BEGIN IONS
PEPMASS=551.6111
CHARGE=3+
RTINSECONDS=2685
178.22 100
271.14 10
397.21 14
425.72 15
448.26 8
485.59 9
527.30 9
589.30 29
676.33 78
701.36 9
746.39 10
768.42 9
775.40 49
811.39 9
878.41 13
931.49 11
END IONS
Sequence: HPNMK(gg)GVVSGEVER
Est. probability: 90%
Other possibilities: n/a
Chemical formula: C68H113N23O23S | Monoisotopic mass: 1651.8100 Da | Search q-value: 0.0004 | Source protein: CCAAT/enhancer-binding protein zeta (CEBPZ, Q03701) | Residues: 413-426 | Taxon: Homo sapiens | Measured neutral mass: 1651.811 Da | Residues whose order the peaks leave open: H1-K5, G6-V7, G10-R14
Explained peaks: y_5 (589.30) | y_6 (676.33) | y_7 (775.40) | y_9 (931.49)

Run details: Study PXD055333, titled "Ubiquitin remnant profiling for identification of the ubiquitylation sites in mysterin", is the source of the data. Derived from Homo sapiens. Sample details: strain: HEK293T; material: cells; genotype: mysterin RING finger mutant (H4014N) overexpression; extract: K-ε-GG ubiquitin remnant peptide enrichment. Digestion protease: trypsin. MS2 spectra: HCD, acquired on Orbitrap Fusion Lumos.